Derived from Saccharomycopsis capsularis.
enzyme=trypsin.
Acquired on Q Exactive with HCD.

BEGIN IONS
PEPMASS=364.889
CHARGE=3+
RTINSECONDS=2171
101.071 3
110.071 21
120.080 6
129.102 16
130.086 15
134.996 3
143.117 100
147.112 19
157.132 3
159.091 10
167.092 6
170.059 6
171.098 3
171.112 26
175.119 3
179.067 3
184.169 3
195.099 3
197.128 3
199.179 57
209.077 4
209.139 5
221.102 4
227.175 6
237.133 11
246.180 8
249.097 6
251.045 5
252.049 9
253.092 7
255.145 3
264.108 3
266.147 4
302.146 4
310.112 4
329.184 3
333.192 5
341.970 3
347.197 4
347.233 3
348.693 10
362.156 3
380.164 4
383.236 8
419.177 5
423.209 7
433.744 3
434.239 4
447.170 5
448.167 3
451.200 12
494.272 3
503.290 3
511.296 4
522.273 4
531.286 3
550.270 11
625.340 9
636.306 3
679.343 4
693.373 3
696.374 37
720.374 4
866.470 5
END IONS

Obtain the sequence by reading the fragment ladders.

Precursor: m/z 364.889; charge: 3+; neutral mass: 1091.645 Da.

y-ion series, C-terminus onward, starting at 19.018 (water plus a proton):
y1 147.112: +128.094 = K
y2 246.180: +99.068 = V
y3 383.236: +137.056 = H
y4 511.296: +128.060 = Q
y5 625.340: +114.044 = N
y6 696.374: +71.034 = A
y8 866.470: +170.096 = a gap that fits A + V, or G + L/I (order open)
Mass difference, last y ion to MH+: 226.18 = a mass that would fit L/I + L/I

From these steps alone: [226.18 Da][170.096 Da]ANQHVK.

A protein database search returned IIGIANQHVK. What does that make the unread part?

- II: calculated 226.168, observed 226.18
- GI: calculated 170.106, observed 170.096
Total: 1091.645 Da calculated, 1091.645 Da from the precursor.

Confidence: 99%
Matched peaks:
mz,ion
101.071,immonium Q
110.071,immonium H
129.102,y_1-H2O
130.086,y_1-NH3
147.112,y_1
199.179,a_2
227.175,b_2
246.180,y_2
348.693,y_6++
380.164,internal NQH
383.236,y_3
433.744,y_8++
451.200,internal ANQH
494.272,y_4-NH3
511.296,y_4
625.340,y_5
679.343,y_6-NH3
696.374,y_6
866.470,y_8